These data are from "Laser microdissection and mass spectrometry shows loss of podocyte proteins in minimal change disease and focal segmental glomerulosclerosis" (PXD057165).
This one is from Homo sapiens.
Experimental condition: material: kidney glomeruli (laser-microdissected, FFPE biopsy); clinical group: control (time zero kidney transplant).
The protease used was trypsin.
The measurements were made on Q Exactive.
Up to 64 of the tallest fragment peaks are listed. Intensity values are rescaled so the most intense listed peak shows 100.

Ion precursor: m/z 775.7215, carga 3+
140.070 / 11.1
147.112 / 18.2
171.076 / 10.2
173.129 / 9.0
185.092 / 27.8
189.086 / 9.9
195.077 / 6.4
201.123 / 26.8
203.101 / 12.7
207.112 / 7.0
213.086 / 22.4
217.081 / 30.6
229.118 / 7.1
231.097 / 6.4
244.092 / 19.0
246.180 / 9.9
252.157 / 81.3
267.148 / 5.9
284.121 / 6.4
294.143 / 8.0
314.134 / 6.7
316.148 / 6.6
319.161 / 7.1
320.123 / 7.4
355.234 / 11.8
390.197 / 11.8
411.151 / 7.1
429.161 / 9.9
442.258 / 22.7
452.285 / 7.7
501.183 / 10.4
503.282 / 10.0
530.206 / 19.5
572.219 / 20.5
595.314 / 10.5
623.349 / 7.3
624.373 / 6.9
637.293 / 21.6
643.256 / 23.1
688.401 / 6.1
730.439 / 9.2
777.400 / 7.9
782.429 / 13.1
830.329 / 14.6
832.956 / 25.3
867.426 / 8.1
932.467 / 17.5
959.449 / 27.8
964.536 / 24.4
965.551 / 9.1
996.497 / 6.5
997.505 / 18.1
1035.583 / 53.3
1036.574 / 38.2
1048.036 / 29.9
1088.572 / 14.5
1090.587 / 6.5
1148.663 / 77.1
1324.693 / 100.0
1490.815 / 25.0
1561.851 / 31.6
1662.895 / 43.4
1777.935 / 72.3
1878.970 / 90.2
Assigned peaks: 147.11 y1+, 319.16 y3+, 390.20 y4+, 503.28 y5+, 730.44 y7+, 964.54 y9+, 1035.58 y10+, 1148.66 y11+, 624.37 y12++, 688.40 y13++, 1490.82 y14+, 1561.85 y15+, 1662.90 y16+, 1777.94 y17+, 1878.97 y18+, 997.51 y19++, 1048.04 y20++, 231.10 b2+, 213.09 b2-H2O+, 314.13 b3-H2O+, 429.16 b4-H2O+, 530.21 b5-H2O+, 203.10 a2+, 189.09 internal-TD-CO, 217.08 internal-TD, 244.09 internal-DQ
ID: ETTDTDTADQVIASFKVLAGDK (secure, 99%)
Bond coverage: 17 of 21
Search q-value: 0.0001
Order taken from the database: E1-T2, S14-F15, K16-V17, G20-D21